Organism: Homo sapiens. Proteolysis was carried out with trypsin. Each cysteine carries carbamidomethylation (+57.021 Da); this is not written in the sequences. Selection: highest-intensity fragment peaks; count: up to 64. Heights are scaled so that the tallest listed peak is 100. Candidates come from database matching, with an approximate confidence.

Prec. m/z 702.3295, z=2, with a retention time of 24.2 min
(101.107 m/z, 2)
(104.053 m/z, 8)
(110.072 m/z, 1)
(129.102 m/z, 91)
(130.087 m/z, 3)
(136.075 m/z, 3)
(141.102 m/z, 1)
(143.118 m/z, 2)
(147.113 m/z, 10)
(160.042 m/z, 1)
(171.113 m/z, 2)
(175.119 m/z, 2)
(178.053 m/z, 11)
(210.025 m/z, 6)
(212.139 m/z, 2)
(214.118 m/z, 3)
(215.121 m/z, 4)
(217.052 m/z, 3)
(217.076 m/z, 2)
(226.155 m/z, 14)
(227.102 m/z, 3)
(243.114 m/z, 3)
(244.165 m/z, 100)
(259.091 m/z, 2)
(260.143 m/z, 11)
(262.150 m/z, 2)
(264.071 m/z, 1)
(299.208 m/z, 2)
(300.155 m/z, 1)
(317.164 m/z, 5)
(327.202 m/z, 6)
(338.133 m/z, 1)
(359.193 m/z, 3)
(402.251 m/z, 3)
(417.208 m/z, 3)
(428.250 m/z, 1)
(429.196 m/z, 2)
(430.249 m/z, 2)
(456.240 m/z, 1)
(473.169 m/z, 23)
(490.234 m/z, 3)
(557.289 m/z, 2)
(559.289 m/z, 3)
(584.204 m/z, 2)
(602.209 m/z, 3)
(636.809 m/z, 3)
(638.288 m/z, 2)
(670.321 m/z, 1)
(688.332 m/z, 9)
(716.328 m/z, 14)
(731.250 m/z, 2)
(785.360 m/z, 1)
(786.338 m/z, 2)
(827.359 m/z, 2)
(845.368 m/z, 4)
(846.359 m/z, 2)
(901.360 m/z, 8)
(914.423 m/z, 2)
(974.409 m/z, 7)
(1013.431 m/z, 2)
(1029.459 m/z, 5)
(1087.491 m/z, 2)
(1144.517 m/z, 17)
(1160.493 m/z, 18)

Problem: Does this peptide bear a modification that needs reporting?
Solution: None.

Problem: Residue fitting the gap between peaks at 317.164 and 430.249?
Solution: The observed gap, 113.085, agrees with the residue mass of leucine or isoleucine (L/I), 113.084.

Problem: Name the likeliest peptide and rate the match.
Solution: MKGLEEPEMDPK
Probability correct: 99%

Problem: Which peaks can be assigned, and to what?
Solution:
| m/z | ion |
|---|---|
| 101.107 | imm(K) |
| 104.053 | imm(M) |
| 129.102 | y1-H2O |
| 130.087 | y1-NH3 |
| 143.118 | int. GL-CO |
| 147.113 | y1 |
| 171.113 | int. GL |
| 226.155 | y2-H2O |
| 227.102 | int. EP |
| 243.114 | b2-NH3 |
| 244.165 | y2 |
| 259.091 | int. EE |
| 260.143 | b2 |
| 299.208 | int. KGL |
| 300.155 | int. GLE |
| 317.164 | b3 |
| 359.193 | y3 |
| 402.251 | a4 |
| 428.250 | int. KGLE |
| 429.196 | int. GLEE |
| 430.249 | b4 |
| 473.169 | int. PEMD |
| 490.234 | y4 |
| 559.289 | b5 |
| 636.809 | y11 2+ |
| 670.321 | b6-H2O |
| 688.332 | b6 |
| 716.328 | y6 |
| 827.359 | y7-H2O |
| 845.368 | y7 |
| 914.423 | b8 |
| 974.409 | y8 |
| 1087.491 | y9 |
| 1144.517 | y10 |
| 1160.493 | b10 |

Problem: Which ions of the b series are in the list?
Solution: b2, b3, b4, b5, b6, b8 and b10.